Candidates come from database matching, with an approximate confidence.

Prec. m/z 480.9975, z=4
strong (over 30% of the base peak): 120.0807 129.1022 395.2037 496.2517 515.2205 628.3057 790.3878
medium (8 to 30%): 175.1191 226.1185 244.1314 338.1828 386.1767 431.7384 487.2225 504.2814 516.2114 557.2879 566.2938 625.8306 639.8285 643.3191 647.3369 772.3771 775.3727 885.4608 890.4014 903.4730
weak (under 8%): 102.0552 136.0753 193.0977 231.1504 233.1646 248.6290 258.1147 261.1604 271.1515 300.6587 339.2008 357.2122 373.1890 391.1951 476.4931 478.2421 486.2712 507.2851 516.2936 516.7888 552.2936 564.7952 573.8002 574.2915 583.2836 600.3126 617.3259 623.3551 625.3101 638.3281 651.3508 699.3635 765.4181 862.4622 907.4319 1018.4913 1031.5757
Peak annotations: 175.1191 = y1 +R, 338.1828 = y2 +Y, 395.2037 = y3 +G, 496.2517 = y4 +T, 248.6290 = y4 2+, 643.3191 = y5 +F, 790.3878 = y6 +F, 903.4730 = y7 +L, 1031.5757 = y8 +K, 573.8002 = y9 2+ +D, 647.3369 = y10 2+ +F, 271.1515 = b2 +NR, 386.1767 = b3 +D, 515.2205 = b4 +E, 258.1147 = b4 2+, 628.3057 = b5 +I, 775.3727 = b6 +F, 890.4014 = b7 +D, 1018.4913 = b8 +K, 566.2938 = b9 2+ +L, 639.8285 = b10 2+ +F, 478.2421 = y4-H2O, 625.3101 = y5-H2O, 772.3771 = y6-H2O, 885.4608 = y7-H2O, 507.2851 = y8-H2O 2+, 564.7952 = y9-H2O 2+, 638.3281 = y10-H2O 2+, 557.2879 = b9-H2O 2+, 487.2225 = a4, 600.3126 = a5, 476.4931 = precursor-H2O 4+, 233.1646 = internal-IF-CO, 244.1314 = internal-DK, 261.1604 = internal-IF, 357.2122 = internal-DKL, 391.1951 = internal-FDK, 504.2814 = internal-IFDK, 102.0552 = Imm-E, 120.0807 = Imm-F, 136.0753 = Imm-Y
Top candidate: NRDEIFDKLFFTGYR
Estimated confidence: confident, 99%
Alternative assignments: -
Bond coverage: 13 of 14
Taxon: Akkermansia muciniphila
Neutral mass: 1919.961 Da
Residues the ladder does not order: N1-R2

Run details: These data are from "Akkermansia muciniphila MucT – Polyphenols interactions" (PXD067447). The sample was sourced from Akkermansia muciniphila ATCC BAA-835. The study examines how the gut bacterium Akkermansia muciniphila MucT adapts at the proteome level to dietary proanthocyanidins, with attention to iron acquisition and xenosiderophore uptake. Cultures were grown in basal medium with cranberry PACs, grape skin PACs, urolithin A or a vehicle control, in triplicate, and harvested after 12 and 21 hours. Conditions of this sample: strain: MucT (ATCC BAA-835); material: cells; medium: basal medium; treatment: vehicle control; time: 21 h. Cleavage enzyme: trypsin. Recorded with HCD fragmentation (instrument: Orbitrap Exploris 480).